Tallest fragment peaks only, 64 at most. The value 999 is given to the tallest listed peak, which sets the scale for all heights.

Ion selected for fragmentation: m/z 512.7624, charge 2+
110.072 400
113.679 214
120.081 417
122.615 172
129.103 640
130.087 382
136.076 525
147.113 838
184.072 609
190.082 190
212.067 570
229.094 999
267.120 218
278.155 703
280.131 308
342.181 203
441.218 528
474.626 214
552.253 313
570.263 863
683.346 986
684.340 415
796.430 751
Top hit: NNLLEYMK (prob. 0.75); alternatively NNIIEYMK (prob. 0.25)
Neutral mass: 1023.510 Da
Identified fragments (top candidate): 229.094 [b2] | 683.346 [y5] | 570.263 [y4] | 147.113 [y1] | 796.430 [y6] | 278.155 [y2] | 129.103 [y1-H2O] | 212.067 [b2-NH3] | 441.218 [y3] | 136.076 [imm(Y)] | 130.087 [y1-NH3] | 552.253 [y4-H2O] | 342.181 [b3]

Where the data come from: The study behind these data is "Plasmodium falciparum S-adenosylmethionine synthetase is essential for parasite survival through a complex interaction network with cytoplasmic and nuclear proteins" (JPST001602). Biotin labelling (50 µM); streptavidin bead enrichment; SP3 tryptic digestion; nanoLC on HSS-T3 C18 with a 40-min gradient; Orbitrap Exploris 480 positive-mode DDA Top10; label-free quantification in MaxQuant; three technical replicates. Sample details: organism: Plasmodium falciparum; strain: NF54; extract: streptavidin pull-down of biotinylated proteins; method: nanoLC-MS/MS Orbitrap Exploris 480 DDA positive mode. The digesting enzyme was trypsin. MS2 fragmentation method: HCD.